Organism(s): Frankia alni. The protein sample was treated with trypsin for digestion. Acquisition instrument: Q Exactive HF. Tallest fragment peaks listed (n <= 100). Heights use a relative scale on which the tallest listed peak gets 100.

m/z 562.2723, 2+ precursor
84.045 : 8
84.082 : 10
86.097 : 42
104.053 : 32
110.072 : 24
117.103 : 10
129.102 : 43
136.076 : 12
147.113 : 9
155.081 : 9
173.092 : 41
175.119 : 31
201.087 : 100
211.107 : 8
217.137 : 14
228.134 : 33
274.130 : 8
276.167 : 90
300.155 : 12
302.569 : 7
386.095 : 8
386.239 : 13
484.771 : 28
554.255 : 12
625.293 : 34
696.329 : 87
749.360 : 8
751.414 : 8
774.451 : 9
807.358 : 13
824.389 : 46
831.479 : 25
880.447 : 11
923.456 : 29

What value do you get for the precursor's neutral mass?
Taking the proton mass 1.00728 off the m/z and then multiplying by 2 gives 1122.530 Da.

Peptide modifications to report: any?
None.

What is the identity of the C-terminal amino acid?
R, arginine.

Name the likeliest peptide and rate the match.
AEVQAAYDTR 99%

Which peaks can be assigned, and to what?
84.045 = immonium E-H2O; 136.076 = immonium Y; 173.092 = a2; 175.119 = y1; 201.087 = b2; 228.134 = internal VQ; 276.167 = y2; 300.155 = b3; 554.255 = y4; 625.293 = y5; 696.329 = y6; 807.358 = y7-NH3; 824.389 = y7; 923.456 = y8

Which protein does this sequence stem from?
Phenylalanine--tRNA ligase alpha subunit (pheS, Q0RFA3), residues 83 to 92.

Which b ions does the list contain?
b2 and b3.

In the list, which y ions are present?
y1, y2, y4, y5, y6, y7 and y8.